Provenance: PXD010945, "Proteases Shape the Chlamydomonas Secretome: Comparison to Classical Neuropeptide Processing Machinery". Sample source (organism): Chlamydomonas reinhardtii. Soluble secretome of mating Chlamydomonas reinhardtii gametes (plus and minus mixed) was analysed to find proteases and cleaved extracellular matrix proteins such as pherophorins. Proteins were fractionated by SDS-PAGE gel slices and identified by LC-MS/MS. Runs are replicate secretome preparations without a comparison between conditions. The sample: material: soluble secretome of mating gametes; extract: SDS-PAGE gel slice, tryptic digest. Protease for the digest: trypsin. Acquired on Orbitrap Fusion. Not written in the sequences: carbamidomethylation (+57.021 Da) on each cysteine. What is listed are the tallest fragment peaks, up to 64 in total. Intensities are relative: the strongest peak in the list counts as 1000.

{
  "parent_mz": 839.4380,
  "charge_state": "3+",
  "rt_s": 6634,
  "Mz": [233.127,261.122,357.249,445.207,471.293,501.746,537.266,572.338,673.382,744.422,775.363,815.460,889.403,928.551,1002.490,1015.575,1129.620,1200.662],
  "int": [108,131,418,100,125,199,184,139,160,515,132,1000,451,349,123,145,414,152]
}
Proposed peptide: ATPYAGTDAVNIAAANSLAATTNPLK, 90%
Elemental formula: C109H178N30O38 | Precursor mass error: +0.1 ppm | Explained intensity: 75% | Backbone bonds with an ion: 10 of 25 | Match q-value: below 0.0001 | Precursor neutral mass: 2515.292 Da | Residues whose order the peaks leave open: A1-A14, P24-K26
Fragment assignments: 233.13 [internal PY-CO]; 261.12 [internal PY]; 357.25 [y3]; 471.29 [y4]; 572.34 [y5]; 673.38 [y6]; 744.42 [y7]; 815.46 [y8]; 928.55 [y9]; 1015.58 [y10]; 1129.62 [y11]; 1200.66 [y12]